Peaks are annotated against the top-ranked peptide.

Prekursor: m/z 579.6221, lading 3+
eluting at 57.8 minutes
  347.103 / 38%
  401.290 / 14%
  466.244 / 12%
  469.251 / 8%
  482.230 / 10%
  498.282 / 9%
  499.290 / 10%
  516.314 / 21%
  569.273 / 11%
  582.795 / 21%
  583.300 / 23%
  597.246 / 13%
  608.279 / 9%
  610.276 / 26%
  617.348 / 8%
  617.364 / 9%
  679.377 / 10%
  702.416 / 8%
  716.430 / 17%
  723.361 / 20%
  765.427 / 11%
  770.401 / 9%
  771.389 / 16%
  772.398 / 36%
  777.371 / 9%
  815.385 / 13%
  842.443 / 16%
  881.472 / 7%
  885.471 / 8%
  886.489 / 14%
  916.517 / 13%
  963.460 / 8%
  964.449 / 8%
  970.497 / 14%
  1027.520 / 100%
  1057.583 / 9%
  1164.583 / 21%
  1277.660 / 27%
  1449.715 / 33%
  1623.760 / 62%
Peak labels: 401.290 y3, 516.314 y4, 679.377 y5, 842.443 y6, 970.497 y7, 1027.520 y8, 1164.583 y9, 582.795 y9++, 1277.660 y10, 1449.715 y12, 1623.760 y13, 499.290 y4-NH3, 347.103 C(+71.04)GD internal, 583.300 y9++ isotope
Rank 1: IC(+71.04)GDIHGQYYDLLR
Conf.: confident
Not ruled out: nothing close
Elemental formula: C77H117N21O23S
Calculated mass: 1735.8352 Da
Precursor mass error: +5.3 ppm
Share of listed intensity explained: 56%
Backbone bonds with an ion: 10 of 13
Observed mass: 1735.844 Da
Residues whose order the peaks leave open: G3-D4, L12-R14
Probably mixed in: MQHNVLVAEVTQQLK (3+), giving 610.276 b5, 617.364 y5, 716.430 y6, 723.361 b6

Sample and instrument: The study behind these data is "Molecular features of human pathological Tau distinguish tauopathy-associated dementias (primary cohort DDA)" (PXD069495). Derived from Homo sapiens. Sample details: material: cerebral cortex; clinical group: chronic traumatic encephalopathy; extract: sarkosyl-insoluble fraction. The digestion used trypsin. Instrument | timsTOF Pro.